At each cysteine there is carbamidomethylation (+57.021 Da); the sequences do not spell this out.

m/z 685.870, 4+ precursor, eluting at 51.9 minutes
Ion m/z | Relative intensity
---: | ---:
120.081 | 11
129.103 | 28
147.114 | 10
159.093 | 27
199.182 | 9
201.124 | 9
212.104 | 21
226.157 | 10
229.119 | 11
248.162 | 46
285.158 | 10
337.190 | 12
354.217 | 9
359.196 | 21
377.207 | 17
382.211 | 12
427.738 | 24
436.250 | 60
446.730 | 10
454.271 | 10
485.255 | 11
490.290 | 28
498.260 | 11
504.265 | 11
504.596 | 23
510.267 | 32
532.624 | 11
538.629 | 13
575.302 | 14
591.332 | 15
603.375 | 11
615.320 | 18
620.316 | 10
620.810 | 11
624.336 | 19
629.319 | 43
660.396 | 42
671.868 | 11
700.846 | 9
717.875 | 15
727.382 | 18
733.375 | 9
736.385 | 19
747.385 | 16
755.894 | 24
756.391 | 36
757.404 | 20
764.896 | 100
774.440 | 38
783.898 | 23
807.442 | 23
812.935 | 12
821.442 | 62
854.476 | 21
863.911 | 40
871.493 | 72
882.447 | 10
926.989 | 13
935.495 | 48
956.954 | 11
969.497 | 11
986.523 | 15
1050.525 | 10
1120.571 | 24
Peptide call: KPDLHTAEVEHLTGILDPNGLIETK
Assignment confidence: 99%
PTMs: none
Chemical formula: C121H198N32O40
Theoretical neutral mass: 2739.4443 Da
Protein: Protein 4.1 homolog isoform X1 (LOC113494423, A0A7E5VJS5)
Location: 2097-2121
Measured neutral mass: 2739.451 Da
Interpreted peaks: {"y1-H2O": 129.10, "y1": 147.11, "DL-CO internal": 201.12, "PN internal": 212.10, "b2": 226.16, "DL internal": 229.12, "y2": 248.16, "NGL internal": 285.16, "y3-H2O": 359.20, "y3": 377.21, "b7++": 382.21, "y8-NH3++": 427.74, "y8++": 436.25, "b8++": 446.73, "b4": 454.27, "y9-NH3++": 485.26, "y4": 490.29, "b14+++": 510.27, "b5": 591.33, "y5": 603.38, "b11-H2O++": 620.32, "b11-NH3++": 620.81, "PNGLIE internal": 624.34, "b11++": 629.32, "y6": 660.40, "b13-H2O++": 727.38, "b13++": 736.39, "b14-H2O++": 755.89, "b14-H2O++ iso1": 756.39, "b14++": 764.90, "y7": 774.44, "b15++": 821.44, "y8": 871.49, "b17-NH3++": 926.99, "b17++": 935.50, "y9-NH3": 969.50, "y9": 986.52, "b10": 1120.57}

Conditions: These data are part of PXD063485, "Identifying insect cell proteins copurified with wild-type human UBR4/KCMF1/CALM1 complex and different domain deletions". Source species: Trichoplusia ni. Experimental condition: strain: High Five cells; material: purified recombinant human UBR4/KCMF1/CALM1 complex with copurified insect proteins; extract: HisTrap affinity and size-exclusion purification. Cleaved with trypsin. For these measurements the instrument was Orbitrap Exploris 480 and fragmentation was done by HCD.